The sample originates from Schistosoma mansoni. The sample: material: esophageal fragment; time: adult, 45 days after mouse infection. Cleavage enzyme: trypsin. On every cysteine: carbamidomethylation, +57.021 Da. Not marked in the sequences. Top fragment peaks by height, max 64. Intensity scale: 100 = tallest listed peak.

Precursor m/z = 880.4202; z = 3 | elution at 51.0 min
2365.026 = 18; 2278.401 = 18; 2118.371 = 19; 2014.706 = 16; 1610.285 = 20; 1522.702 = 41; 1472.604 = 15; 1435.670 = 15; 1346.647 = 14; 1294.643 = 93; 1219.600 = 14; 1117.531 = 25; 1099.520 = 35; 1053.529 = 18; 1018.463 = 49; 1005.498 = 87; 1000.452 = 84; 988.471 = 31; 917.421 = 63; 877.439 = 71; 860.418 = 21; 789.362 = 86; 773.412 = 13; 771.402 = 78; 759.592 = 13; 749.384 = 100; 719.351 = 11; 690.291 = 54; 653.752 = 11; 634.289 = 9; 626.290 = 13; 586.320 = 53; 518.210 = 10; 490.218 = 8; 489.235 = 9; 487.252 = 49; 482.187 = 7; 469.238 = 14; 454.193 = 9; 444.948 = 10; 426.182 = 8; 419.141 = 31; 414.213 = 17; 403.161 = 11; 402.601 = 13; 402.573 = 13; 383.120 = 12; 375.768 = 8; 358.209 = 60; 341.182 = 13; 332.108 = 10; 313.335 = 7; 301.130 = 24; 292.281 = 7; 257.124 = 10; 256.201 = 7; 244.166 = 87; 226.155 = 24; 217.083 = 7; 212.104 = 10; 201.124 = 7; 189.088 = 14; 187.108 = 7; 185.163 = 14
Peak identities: 749.384 is y6, 244.166 is y2, 1005.498 is y8, 789.362 is b6, 1000.452 is b8-H2O, 877.439 is y7, 917.421 is b7, 358.209 is y3, 690.291 is b5, 586.320 is y5, 1018.463 is b8, 487.252 is y4, 1522.702 is y13, 1099.520 is b9-H2O, 419.141 is int STDD, 988.471 is y8-NH3, 1117.531 is b9, 226.155 is y2-H2O, 301.130 is b2, 860.418 is y7-NH3, 414.213 is b3, 1435.670 is y12, 469.238 is y4-H2O, 1219.600 is y10, 189.088 is int ST, 626.290 is b5-CH4SO, 341.182 is y3-NH3, 332.108 is int TDD, 257.124 is int QQ, 212.104 is int NP, 489.235 is int LM[Oxidation]EV, 201.124 is int TV, 217.083 is int TD, 187.108 is int VS
Top hit: YHLM[Oxidation]EVQTVSTDDVQQYVENPK, probability 90%
Theoretical neutral mass: 2638.2221 Da | Backbone bonds with an ion: 16 of 21 | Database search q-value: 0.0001 | Protein's organism: Schistosoma mansoni | Neutral mass: 2638.239 Da